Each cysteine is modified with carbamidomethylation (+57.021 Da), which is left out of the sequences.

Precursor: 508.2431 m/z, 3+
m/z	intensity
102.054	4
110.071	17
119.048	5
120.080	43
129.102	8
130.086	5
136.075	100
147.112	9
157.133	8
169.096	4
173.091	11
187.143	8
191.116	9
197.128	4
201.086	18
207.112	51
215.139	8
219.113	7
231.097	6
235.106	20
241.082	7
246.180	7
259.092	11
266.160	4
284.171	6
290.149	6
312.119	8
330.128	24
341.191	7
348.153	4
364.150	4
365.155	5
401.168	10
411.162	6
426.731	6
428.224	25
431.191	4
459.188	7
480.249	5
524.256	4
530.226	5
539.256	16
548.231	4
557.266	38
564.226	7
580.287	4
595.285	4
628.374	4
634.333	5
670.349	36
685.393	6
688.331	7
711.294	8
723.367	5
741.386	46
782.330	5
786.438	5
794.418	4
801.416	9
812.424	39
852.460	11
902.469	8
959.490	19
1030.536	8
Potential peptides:
1. YAEEAFAAIESGHK | 99%
Formula: C68H99N17O23
Calculated monoisotopic mass: 1521.7100 Da
Precursor mass error: -1.6 ppm
Matched intensity: 81%
Annotated peaks:
102.054	4	imm E
110.071	17	imm H
119.048	5	n/a
120.080	43	imm F
129.102	8	y_1-H2O+
130.086	5	y_1-NH3+
136.075	100	imm Y
147.112	9	y_1+
157.133	8	n/a
169.096	4	n/a
173.091	11	int(AE-CO)
187.143	8	n/a
191.116	9	int(AF-CO)
197.128	4	n/a
201.086	18	int(AE)
207.112	51	a_2+
215.139	8	n/a
219.113	7	int(AF)
231.097	6	int(EE-CO)
235.106	20	b_2+
241.082	7	int(EE-H2O)
246.180	7	n/a
259.092	11	int(EE)
266.160	4	y_2-H2O+
284.171	6	y_2+
290.149	6	int(AFA)
312.119	8	int(AEE-H2O)
330.128	24	int(AEE)
341.191	7	y_3+
348.153	4	int(EAF)
364.150	4	b_3+
365.155	5	n/a
401.168	10	n/a
411.162	6	int(ESGH)
426.731	6	n/a
428.224	25	y_4+
431.191	4	n/a
459.188	7	n/a
480.249	5	y_9++
524.256	4	n/a
530.226	5	n/a
539.256	16	y_5-H2O+
548.231	4	n/a
557.266	38	y_5+
564.226	7	b_5+
580.287	4	y_11++
595.285	4	n/a
628.374	4	n/a
634.333	5	n/a
670.349	36	y_6+
685.393	6	n/a
688.331	7	n/a
711.294	8	b_6+
723.367	5	n/a
741.386	46	y_7+
782.330	5	b_7+
786.438	5	n/a
794.418	4	y_8-H2O+
801.416	9	n/a
812.424	39	y_8+
852.460	11	n/a
902.469	8	n/a
959.490	19	y_9+
1030.536	8	y_10+

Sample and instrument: Sample conditions: run type: standard. Spectra were acquired by HCD fragmentation. The peptides are synthetic standards.